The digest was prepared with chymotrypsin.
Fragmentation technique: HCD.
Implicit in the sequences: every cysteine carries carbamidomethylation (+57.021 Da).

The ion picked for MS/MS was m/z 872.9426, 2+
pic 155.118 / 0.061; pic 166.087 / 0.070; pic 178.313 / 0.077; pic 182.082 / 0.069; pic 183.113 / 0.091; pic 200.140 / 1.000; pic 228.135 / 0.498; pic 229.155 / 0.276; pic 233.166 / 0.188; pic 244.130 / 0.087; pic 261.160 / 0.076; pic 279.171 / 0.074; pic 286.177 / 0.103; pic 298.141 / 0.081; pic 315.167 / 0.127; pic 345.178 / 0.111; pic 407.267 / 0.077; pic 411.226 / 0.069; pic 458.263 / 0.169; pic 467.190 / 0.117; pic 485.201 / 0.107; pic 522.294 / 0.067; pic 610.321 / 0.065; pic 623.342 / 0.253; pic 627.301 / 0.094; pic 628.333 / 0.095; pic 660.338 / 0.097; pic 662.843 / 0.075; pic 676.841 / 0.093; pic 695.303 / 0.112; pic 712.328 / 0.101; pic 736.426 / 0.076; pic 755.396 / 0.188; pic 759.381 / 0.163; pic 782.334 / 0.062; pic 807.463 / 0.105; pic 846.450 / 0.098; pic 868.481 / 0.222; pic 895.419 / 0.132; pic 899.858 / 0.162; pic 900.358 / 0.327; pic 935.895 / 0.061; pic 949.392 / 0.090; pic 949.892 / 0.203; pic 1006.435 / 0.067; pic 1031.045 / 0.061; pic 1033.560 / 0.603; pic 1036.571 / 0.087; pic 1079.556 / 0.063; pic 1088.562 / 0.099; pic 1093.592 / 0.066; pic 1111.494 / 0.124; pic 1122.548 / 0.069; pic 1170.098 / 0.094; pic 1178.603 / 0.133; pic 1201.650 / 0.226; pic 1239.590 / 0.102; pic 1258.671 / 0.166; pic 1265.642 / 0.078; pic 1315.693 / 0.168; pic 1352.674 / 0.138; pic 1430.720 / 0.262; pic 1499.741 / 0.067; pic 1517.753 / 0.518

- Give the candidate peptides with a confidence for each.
  NISN(deam)GGPAPEAITDKIF, probability 0.99

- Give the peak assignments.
  200.140 a2 | 1033.560 y9 | 1517.753 y15 | 228.135 b2 | 1430.720 y14 | 623.342 y5 | 1201.650 y11 | 458.263 ITDK internal | 1315.693 y13 | 1258.671 y12 | 759.381 y15²⁺ | 315.167 b3 | 695.303 b8-NH3 | 345.178 TDK internal | 807.463 y7 | 286.177 AIT internal | 712.328 b8 | 627.301 PEAITD internal | 244.130 DK internal | 298.141 b3-NH3 | 407.267 y3 | 261.160 y2-H2O | 736.426 y6 | 279.171 y2 | 166.087 y1 | 411.226 PEAI internal | 1122.548 b12 | 522.294 y4 | 1499.741 y15-H2O

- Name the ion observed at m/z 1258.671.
  Ion: y12. m/z: 1258.671. Corresponds to the last 12 residues (GPAPEAITDKIF), charge 1+.

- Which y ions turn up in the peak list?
  y1, y2, y3, y4, y5, y6, y7, y9, y11, y12, y13, y14 and y15.